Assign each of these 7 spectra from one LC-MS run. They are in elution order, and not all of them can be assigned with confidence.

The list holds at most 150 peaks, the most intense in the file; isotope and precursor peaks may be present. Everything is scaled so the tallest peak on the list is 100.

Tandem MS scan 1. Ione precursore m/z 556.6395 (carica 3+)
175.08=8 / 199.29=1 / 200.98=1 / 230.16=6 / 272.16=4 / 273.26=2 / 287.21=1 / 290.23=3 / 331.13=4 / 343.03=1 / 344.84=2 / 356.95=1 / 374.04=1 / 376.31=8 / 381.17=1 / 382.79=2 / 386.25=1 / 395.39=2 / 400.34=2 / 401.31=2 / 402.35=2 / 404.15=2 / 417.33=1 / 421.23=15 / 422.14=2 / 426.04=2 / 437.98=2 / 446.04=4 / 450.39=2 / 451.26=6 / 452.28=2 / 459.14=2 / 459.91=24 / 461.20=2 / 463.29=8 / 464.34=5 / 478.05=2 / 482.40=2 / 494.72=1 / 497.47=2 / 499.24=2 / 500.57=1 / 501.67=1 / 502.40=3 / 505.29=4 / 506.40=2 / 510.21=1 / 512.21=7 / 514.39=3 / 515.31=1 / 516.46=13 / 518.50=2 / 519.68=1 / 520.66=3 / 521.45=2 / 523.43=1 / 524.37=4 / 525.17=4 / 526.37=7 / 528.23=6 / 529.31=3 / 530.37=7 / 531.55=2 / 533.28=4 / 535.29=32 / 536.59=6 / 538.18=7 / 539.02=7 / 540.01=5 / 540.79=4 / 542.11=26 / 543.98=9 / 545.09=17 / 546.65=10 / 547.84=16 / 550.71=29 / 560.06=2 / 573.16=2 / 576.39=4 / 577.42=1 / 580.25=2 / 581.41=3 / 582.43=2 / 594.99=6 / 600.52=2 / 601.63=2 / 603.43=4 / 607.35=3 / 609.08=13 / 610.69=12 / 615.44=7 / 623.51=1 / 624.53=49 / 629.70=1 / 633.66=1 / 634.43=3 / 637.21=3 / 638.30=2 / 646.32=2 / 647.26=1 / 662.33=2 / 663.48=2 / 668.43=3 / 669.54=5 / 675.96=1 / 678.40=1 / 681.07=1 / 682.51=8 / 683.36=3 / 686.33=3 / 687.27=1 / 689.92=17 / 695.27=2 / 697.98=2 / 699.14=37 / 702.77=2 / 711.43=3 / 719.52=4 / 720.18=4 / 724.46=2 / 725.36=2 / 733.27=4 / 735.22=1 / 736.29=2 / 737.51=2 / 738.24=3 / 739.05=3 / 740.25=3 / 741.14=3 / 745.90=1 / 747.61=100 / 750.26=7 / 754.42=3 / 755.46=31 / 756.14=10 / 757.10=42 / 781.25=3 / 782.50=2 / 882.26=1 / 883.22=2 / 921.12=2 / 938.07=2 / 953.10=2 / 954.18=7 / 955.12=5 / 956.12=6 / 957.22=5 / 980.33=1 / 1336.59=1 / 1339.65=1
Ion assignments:
- 175.08: y1 +R
- 290.23: y2 +N(deam)
- 421.23: y3 +M
- 637.21: y5 +SE
- 750.26: y6 +I
- 669.54: y9 2+ +K(tmt)TE
- 331.13: b1 +(tmt)-T
- 459.91: b4 2+ +K(tmt)TE
- 516.46: b5 2+ +I
- 624.53: b7 2+ +SE
- 689.92: b8 2+ +M
- 747.61: b9 2+ +N(deam)
- 272.16: y2-H2O
- 533.28: y4-NH3
- 422.14: y3 M+1
Rank 1: (tmt)-TK(tmt)TEISEMN(deam)R
Reliability: firm
Not ruled out: n/a
Modifications: a TMT 6/10/11-plex tag on the N-terminus, a TMT 6/10/11-plex tag on K2 and deamidation on N9
Calculated mass: 1666.8966 Da
Residues whose order the peaks leave open: K2-E4, S6-E7

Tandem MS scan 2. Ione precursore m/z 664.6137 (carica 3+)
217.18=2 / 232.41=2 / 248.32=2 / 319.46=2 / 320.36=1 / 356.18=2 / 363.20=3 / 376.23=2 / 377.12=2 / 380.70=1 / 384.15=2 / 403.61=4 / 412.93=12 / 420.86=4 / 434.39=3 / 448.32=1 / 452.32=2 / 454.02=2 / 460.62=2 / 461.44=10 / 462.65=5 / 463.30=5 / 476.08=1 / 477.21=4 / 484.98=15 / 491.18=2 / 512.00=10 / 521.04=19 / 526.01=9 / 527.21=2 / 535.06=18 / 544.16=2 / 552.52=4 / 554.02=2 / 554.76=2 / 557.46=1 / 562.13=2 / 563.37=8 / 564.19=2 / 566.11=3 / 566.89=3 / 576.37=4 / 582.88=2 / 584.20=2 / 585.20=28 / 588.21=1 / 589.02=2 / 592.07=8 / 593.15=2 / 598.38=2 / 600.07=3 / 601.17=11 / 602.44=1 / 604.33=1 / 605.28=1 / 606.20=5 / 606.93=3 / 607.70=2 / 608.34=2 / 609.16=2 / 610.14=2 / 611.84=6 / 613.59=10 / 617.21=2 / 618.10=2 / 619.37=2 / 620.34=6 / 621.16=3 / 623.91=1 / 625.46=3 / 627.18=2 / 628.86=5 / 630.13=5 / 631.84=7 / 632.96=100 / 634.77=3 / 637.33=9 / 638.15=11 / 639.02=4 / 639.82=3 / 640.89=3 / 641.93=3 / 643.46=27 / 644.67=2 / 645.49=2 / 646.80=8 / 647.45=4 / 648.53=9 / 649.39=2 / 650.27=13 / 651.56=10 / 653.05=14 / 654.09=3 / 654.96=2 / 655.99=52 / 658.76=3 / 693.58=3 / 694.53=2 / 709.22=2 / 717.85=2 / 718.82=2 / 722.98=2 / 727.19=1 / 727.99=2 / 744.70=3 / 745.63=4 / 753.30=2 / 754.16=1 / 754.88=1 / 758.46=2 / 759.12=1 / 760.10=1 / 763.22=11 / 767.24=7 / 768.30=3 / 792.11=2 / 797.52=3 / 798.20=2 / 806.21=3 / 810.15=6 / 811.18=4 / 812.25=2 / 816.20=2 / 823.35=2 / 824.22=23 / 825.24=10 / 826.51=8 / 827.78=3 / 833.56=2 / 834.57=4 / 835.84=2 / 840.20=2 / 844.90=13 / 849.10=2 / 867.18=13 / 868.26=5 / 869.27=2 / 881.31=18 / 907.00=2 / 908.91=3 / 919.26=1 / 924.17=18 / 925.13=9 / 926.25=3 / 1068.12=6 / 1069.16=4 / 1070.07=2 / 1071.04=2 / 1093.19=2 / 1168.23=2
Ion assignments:
- 363.20: y3 +MGR
- 477.21: y4 +N
- 606.20: y5 +E
- 753.30: y6 +M(ox)
- 810.15: y7 +G
- 867.18: y8 +G
- 924.17: y9 +G
- 585.20: y11 2+ +PF
- 613.59: y12 2+ +G
- 638.15: b4
- 767.24: b5 +E
- 824.22: b6 +G
- 535.06: b8 2+ +PF
- 563.37: b9 2+ +G
- 881.31: b15 2+
- 639.02: b4 M+1
- 768.30: b5 M+1
- 811.18: y7 M+1
- 825.24: b6 M+1
- 868.26: y8 M+1
- 925.13: y9 M+1
Rank 1: (tmt)-M(diox)GGMEGPFGGGM(ox)ENMGR
Reliability: tentative
Not ruled out: (tmt)-MGGM(diox)EGPFGGGM(ox)ENMGR (tentative)
The site of the modification is ambiguous.

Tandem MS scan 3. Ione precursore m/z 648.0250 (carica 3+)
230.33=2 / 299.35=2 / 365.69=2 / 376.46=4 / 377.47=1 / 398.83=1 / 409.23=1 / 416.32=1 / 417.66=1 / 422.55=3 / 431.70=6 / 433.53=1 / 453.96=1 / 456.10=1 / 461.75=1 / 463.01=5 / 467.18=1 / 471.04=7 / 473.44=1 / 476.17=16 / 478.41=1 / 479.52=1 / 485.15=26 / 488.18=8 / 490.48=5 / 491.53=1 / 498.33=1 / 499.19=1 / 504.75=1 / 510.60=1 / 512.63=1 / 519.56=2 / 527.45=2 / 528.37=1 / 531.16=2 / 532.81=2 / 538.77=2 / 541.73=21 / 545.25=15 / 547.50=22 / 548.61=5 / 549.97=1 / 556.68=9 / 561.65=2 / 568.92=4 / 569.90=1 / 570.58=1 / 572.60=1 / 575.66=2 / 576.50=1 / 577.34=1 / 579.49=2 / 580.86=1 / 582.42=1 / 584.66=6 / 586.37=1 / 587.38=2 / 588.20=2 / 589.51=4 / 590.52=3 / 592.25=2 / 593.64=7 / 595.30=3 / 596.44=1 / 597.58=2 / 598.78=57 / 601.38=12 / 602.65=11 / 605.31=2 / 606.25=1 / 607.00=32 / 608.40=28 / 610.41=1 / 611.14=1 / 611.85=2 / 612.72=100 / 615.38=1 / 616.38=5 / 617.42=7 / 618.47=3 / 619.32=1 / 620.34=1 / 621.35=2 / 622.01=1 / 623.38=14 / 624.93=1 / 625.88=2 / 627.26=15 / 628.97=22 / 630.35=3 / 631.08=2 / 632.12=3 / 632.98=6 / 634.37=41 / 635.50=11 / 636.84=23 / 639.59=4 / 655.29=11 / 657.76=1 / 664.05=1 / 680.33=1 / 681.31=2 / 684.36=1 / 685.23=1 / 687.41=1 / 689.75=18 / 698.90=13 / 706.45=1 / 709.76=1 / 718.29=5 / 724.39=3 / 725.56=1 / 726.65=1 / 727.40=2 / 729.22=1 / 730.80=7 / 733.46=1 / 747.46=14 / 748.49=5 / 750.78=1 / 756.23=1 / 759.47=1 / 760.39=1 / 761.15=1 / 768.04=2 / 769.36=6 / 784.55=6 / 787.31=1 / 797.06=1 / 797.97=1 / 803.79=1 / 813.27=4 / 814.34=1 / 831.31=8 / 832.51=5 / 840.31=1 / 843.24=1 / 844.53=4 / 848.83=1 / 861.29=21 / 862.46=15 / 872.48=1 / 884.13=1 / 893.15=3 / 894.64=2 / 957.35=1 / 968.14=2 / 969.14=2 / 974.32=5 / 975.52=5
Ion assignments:
- 634.37: y4
- 747.46: y5 +L
- 861.29: y6 +N
- 556.68: y8 2+ +HL
- 607.00: y9 2+ +T
- 831.31: b5
- 541.73: b7 2+ +HL
- 598.78: b8 2+ +N
- 616.38: y4-H2O
- 485.15: b2-H2O or b6 2+
- 547.50: y3 or y8-H2O 2+
- 635.50: y4 M+1
- 748.49: y5 M+1
- 862.46: y6 M+1
Rank 1: (tmt)-C(cam)P(ox)NLTHLNLSGNK(tmt)
Reliability: fair
Not ruled out: n/a

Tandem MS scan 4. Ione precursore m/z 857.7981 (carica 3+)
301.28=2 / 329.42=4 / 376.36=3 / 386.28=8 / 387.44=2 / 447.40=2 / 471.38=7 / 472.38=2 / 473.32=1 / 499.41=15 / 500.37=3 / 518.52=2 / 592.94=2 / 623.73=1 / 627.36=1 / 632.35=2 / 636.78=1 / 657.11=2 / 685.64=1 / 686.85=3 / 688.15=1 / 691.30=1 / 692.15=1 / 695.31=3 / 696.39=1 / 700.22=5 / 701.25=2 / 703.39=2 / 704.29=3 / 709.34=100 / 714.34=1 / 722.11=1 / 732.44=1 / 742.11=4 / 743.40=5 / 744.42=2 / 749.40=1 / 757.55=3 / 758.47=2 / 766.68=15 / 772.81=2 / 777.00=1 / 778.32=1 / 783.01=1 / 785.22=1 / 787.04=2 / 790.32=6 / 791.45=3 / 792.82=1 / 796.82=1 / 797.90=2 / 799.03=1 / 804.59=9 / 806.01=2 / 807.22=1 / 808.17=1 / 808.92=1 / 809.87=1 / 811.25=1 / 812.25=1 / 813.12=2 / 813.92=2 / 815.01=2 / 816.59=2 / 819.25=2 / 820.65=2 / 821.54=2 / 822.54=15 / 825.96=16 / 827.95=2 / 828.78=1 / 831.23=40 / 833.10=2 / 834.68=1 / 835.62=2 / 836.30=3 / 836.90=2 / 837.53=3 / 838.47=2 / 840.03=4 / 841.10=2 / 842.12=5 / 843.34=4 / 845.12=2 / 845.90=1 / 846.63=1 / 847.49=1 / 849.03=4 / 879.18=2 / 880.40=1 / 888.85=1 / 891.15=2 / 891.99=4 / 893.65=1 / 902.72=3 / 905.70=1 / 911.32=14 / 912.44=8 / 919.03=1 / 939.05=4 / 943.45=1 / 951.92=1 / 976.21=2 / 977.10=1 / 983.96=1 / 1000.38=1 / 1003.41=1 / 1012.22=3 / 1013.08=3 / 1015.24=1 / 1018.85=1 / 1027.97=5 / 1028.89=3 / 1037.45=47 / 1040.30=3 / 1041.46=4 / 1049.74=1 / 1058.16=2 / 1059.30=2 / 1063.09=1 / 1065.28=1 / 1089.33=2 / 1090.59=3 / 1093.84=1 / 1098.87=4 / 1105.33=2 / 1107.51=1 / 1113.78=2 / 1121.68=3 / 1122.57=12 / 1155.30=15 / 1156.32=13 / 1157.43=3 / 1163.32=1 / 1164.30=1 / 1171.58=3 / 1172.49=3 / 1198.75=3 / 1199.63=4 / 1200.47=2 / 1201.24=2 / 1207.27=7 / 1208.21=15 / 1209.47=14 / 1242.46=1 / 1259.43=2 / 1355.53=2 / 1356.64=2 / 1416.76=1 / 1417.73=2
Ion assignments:
- 703.39: y5
- 790.32: y6 +S
- 709.34: y12 2+
- 766.68: y13 2+ +N(deam)
- 831.23: y14 2+ +E
- 939.05: y16 2+ +TD
- 1037.45: y18 2+ +PV
- 1122.57: y20 2+ +GI
- 386.28: b2 +(tmt)-VG
- 499.41: b3 +I
- 695.31: b5 +PV
- 911.32: b7 +TD
- 1155.30: b9 +EN(deam)
- 387.44: b2 M+1
- 500.37: b3 M+1
- 696.39: b5 M+1
- 791.45: y6 M+1
- 912.44: b7 M+1
- 1156.32: b9 M+1
Rank 1: (tmt)-VGIPVTDEN(deam)GNRLGESANAAK(tmt)
Reliability: good
Not ruled out: n/a
Modifications: a TMT 6/10/11-plex tag on the N-terminus, deamidation on N9 and a TMT 6/10/11-plex tag on K21
Calculated mass: 2570.3706 Da
Residues whose order the peaks leave open: P4-V5, T6-D7, G10-E15, A17-K21

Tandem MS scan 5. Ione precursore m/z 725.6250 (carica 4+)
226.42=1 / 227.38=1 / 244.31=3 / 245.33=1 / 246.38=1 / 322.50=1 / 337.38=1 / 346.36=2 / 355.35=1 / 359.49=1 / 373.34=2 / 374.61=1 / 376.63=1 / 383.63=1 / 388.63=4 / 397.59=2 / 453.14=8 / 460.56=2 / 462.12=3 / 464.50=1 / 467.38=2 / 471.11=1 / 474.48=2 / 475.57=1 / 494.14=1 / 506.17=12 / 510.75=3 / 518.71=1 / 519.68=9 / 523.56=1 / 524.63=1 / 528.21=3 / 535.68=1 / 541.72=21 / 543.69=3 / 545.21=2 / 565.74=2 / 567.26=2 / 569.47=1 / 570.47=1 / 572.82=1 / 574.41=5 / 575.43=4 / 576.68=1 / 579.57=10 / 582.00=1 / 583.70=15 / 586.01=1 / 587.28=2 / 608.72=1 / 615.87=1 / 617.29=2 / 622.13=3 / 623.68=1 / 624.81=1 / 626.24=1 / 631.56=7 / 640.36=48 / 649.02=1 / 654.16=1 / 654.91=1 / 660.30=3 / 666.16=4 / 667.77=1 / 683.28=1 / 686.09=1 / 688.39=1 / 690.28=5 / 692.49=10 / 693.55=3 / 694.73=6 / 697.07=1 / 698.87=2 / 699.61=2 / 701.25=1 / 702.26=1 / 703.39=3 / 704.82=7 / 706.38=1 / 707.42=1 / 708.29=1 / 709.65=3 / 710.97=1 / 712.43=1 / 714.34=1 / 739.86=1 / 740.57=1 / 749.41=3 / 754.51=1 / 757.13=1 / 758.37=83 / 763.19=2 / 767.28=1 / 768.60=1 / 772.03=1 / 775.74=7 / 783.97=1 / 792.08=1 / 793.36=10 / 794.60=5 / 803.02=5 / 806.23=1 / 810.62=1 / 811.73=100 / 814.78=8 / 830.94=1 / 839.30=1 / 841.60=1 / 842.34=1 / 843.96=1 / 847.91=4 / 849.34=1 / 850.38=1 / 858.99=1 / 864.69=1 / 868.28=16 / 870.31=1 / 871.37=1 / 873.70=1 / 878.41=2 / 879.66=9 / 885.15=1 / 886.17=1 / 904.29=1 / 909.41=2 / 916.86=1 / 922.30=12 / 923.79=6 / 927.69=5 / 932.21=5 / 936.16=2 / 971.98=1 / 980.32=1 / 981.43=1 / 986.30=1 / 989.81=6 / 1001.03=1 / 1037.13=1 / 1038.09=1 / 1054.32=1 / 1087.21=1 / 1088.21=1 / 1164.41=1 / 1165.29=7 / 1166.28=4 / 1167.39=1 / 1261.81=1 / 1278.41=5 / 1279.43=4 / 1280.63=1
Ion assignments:
- 811.73: y12 2+
- 541.72: y12 3+
- 868.28: y13 2+ +L
- 692.49: b4
- 793.36: b5 +T
- 922.30: b6 +E
- 519.68: b7 2+ +D
- 1165.29: b8 +Q
- 583.70: b8 2+
- 1278.41: b9 +L
- 693.55: b4 M+1
- 1166.28: b8 M+1
- 1279.43: b9 M+1
Rank 1: (tmt)-YADLTEDQLP(ox)SC(cam)ESLK(tmt)DTIAR
Reliability: fair
Not ruled out: n/a

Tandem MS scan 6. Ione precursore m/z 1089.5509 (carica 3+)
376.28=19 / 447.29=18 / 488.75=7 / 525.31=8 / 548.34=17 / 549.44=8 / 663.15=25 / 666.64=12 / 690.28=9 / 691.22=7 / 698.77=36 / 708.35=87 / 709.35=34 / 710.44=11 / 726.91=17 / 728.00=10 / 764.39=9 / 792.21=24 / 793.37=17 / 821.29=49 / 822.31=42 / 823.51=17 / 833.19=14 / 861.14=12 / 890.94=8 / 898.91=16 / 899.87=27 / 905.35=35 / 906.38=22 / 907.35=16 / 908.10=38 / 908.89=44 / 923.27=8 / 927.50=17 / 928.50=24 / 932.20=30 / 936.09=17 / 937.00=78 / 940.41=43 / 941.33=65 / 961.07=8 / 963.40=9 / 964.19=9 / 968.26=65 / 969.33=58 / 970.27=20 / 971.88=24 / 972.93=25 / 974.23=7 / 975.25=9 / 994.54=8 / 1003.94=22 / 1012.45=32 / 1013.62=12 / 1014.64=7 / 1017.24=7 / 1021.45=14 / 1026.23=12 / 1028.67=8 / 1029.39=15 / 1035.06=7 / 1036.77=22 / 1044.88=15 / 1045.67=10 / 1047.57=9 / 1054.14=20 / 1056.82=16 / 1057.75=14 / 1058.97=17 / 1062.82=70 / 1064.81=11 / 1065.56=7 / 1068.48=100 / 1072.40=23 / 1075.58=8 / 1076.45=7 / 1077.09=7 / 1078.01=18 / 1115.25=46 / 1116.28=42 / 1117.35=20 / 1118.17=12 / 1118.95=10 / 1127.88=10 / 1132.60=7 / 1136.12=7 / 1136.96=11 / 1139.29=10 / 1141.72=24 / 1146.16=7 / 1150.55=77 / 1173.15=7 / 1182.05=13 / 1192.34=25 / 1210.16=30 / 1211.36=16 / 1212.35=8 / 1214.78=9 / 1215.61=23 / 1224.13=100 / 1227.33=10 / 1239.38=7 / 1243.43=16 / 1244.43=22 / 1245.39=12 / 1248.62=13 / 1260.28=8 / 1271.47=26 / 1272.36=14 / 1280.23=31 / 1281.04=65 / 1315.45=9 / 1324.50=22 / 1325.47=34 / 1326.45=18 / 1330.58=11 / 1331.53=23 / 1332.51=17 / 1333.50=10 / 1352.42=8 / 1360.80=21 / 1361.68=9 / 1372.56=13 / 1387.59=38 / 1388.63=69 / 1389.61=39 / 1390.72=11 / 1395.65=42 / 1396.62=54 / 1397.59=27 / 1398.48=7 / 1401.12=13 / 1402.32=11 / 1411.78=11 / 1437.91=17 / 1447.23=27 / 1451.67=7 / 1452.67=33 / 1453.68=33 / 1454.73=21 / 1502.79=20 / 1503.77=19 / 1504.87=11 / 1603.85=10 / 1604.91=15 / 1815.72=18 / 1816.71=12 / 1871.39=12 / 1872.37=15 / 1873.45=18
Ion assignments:
- 376.28: y1 +K(tmt)
- 447.29: y2 +A
- 548.34: y3 +T
- 708.35: y4 +C(cam)
- 821.29: y5 +I
- 968.26: y6 +F
- 1115.25: y7 +F
- 1243.43: y8 +Q
- 1330.58: y9 +S
- 1387.59: y10 +G
- 1502.79: y11 +N(deam)
- 908.10: y14 2+ +PNT
- 971.88: y16 2+ +AG
- 525.31: b3 +(tmt)-HTG
- 792.21: b6 +PGI
- 905.35: b7 +L
- 1139.29: b9 +SM(ox)
- 1324.50: b11 +AN
- 1395.65: b12 +A
- 1452.67: b13 +G
- 726.91: b13 2+
- 940.41: b17 2+
- 1012.45: b19 2+ +GS
- 1150.55: b21 2+ +QF
- 1280.23: b23 2+ +FI
- 549.44: y3 M+1
- 709.35: y4 M+1
- 906.38: b7 M+1
- 1453.68: b13 M+1
- 1503.77: y11 M+1
Rank 1: (tmt)-HTGPGILSM(ox)ANAGPNTN(deam)GSQFFIC(cam)TAK(tmt)
Reliability: good
Not ruled out: n/a
Modifications: a TMT 6/10/11-plex tag on the N-terminus, oxidation on M9, deamidation on N17, carbamidomethylation on C24 and a TMT 6/10/11-plex tag on K27
Calculated mass: 3265.6266 Da
Residues whose order the peaks leave open: H1-G3, P4-I6, S8-M9, A10-N11, P14-T16

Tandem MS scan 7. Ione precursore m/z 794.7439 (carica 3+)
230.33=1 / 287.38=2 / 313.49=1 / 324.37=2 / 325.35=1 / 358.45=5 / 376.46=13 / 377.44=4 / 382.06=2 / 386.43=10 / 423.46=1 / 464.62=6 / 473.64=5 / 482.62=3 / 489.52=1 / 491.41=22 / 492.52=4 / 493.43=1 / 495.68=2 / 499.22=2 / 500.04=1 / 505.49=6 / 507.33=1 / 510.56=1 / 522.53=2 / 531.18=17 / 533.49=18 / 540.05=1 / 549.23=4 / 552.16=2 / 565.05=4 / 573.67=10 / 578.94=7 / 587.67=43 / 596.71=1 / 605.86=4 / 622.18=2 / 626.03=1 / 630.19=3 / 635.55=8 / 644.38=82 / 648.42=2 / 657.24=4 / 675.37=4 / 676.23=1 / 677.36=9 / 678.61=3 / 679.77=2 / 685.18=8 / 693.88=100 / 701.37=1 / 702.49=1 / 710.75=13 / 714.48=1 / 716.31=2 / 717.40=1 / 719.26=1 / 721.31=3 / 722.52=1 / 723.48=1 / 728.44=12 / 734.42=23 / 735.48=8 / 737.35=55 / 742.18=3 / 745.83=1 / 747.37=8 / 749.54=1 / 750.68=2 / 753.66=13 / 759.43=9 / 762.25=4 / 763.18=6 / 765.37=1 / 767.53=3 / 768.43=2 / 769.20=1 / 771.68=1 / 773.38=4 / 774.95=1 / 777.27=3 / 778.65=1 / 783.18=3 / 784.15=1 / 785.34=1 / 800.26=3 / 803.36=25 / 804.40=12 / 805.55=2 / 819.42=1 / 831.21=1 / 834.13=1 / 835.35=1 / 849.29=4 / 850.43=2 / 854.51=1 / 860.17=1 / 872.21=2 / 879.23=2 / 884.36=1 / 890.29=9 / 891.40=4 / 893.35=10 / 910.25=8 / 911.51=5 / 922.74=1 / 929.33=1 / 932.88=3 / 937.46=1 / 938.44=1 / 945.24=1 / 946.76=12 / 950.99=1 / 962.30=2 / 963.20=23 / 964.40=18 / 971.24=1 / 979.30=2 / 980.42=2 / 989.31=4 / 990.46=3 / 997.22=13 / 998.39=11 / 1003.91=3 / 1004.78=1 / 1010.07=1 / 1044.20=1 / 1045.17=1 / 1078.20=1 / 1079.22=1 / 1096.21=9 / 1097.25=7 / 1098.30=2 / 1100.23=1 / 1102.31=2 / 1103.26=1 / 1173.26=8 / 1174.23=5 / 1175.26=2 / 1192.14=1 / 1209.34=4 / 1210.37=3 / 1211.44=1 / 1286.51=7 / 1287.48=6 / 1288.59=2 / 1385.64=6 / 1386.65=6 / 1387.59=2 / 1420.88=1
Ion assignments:
- 910.25: y5
- 997.22: y6 +S
- 1096.21: y7 +V
- 1209.34: y8 +I
- 710.75: y10 2+ +PI
- 911.51: y14 2+
- 762.25: b5
- 849.29: b6 +S
- 963.20: b7 +N
- 531.18: b8 2+ +P
- 1173.26: b9 +I
- 587.67: b9 2+
- 1286.51: b10 +I
- 1385.64: b11 +V
- 693.88: b11 2+
- 737.35: b12 2+ +S
- 946.76: b15 2+ +C(cam)GW(ox)
- 893.35: y5-NH3
- 657.24: b4-H2O
- 850.43: b6 M+1
- 1097.25: y7 M+1
- 1174.23: b9 M+1
- 1210.37: y8 M+1
- 1287.48: b10 M+1
- 1386.65: b11 M+1
Rank 1: (tmt)-FSPNSSNPIIVSC(cam)GW(ox)DK(tmt)
Reliability: tentative
Not ruled out: n/a

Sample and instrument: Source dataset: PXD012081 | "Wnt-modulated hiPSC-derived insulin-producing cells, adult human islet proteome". The sample was taken from Homo sapiens. Sample conditions: run type: fraction series; material: hiPSC-derived pancreatic endocrine cells and adult pancreatic islets (mixed in TMT pool); extract: basic pH reversed-phase peptide fraction. Enzyme used for proteolysis: trypsin. Mass spectrometer Orbitrap Fusion, fragmentation CID. Fragments were measured at unit resolution, so match them within 0.5 m/z.